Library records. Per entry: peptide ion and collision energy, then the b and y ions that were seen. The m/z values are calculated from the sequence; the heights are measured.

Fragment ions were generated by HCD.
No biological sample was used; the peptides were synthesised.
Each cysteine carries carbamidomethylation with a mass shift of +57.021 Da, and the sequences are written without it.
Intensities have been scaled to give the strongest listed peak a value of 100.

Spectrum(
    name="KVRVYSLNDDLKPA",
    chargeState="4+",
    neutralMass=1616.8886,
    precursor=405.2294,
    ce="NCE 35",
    mzs=[187.108,315.203,367.221,423.763,428.287,480.785,538.298,646.404,733.436,846.520,543.314,323.705,384.272,214.647,595.812,483.340,658.341,228.171],
    intensities=[100,41,34,25,16,13,10,9,9,6,6,6,3,3,3,2,2,1],
    assignment=["y2","y3","b6²⁺","b7²⁺","y4","b8²⁺","b9²⁺","b5","b6","b7","y5","b5²⁺","b3","y4²⁺","b10²⁺","b4","y6","b2"]
)

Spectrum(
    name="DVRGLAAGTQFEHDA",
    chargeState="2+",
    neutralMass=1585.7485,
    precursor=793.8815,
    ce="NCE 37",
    mzs=[1245.622,342.141,969.511,691.844,683.383,1116.580,841.453,740.405,371.204,612.346,471.183,749.358,205.082],
    intensities=[100,99,70,34,31,29,27,20,20,17,16,13,10],
    assignment=["b12","y3","b10","b13²⁺","b7","b11","b9","b8","b3","b6","y4","b14²⁺","y2"]
)

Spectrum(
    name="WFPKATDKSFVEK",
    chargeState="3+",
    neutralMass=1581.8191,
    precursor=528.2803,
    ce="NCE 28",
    mzs=[625.343,147.113,698.877,334.155,522.292,609.324,576.817,1024.531,276.155,512.769,375.224,953.494,369.213],
    intensities=[100,18,17,9,9,7,5,5,3,2,2,2,1],
    assignment=["y11²⁺","y1","y12²⁺","b2","y4","y5","y10²⁺","y9","y2","y9²⁺","y3","y8","y6²⁺"]
)

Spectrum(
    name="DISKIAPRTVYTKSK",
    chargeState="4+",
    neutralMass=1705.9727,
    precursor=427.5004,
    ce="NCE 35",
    mzs=[632.375,575.833,234.145,540.314,147.113,541.322,493.628,463.287,229.118,362.240,491.788,464.617,626.351,557.329,696.422,441.264,622.854,232.147,316.150,444.245,628.366,739.938,1079.621,737.425,313.679,384.224,826.467,449.254,360.545,1081.636,491.952,421.919,181.624],
    intensities=[100,63,61,44,26,21,19,19,16,14,11,7,7,4,4,3,3,3,3,2,2,2,2,2,2,2,1,1,1,1,1,1,1],
    assignment=["y11²⁺","y10²⁺","y2","y9²⁺","y1","b10²⁺","y13³⁺","y4","b2","y3","y8²⁺","y12³⁺","y5","b5","y12²⁺","b8²⁺","b11²⁺","y4²⁺","b3","b4","b6","y13²⁺","y9","b13²⁺","y5²⁺","y10³⁺","y7","b12³⁺","y9³⁺","b10","b13³⁺","y11³⁺","y3²⁺"]
)

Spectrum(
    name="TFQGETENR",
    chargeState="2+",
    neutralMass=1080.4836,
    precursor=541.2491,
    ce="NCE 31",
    mzs=[705.316,833.375,249.123,519.252,175.119,289.162,648.295,417.191,418.204,490.725,377.182],
    intensities=[100,92,36,28,19,18,14,13,10,8,7],
    assignment=["y6","y7","b2","y4","y1","y2","y5","y7²⁺","y3","y8²⁺","b3"]
)

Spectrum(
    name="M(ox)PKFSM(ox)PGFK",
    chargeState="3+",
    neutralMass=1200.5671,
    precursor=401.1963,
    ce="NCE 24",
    mzs=[448.255,527.773,224.631,351.203,607.291,147.113,294.181,377.667,829.391,479.247,415.199,682.323,754.326,595.291,454.704,298.149,520.259,245.095,373.190],
    intensities=[100,25,18,12,8,7,6,6,6,3,3,3,3,2,1,1,1,1,1],
    assignment=["y4","y9²⁺","y4²⁺","y3","b5","y1","y2","b6²⁺","y7","y8²⁺","y7²⁺","y6","b6","y5","b8²⁺","y5²⁺","b4","b2","b3"]
)

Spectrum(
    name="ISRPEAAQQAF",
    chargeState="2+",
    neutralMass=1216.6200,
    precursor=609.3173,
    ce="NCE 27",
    mzs=[853.453,491.259,526.778,427.230,725.394,981.511,237.123,166.086,654.357,1052.548,357.224,363.201,365.182,583.320,1104.543,861.410,201.123,327.682,1017.511,493.241,509.259],
    intensities=[100,95,77,68,68,67,37,37,26,22,16,15,12,12,7,5,3,2,2,2,1],
    assignment=["b8","b9²⁺","b10²⁺","b8²⁺","b7","b9","y2","y1","b6","b10","b3","b7²⁺","y3","b5","y10","y8","b2","b6²⁺","y9","y4","y9²⁺"]
)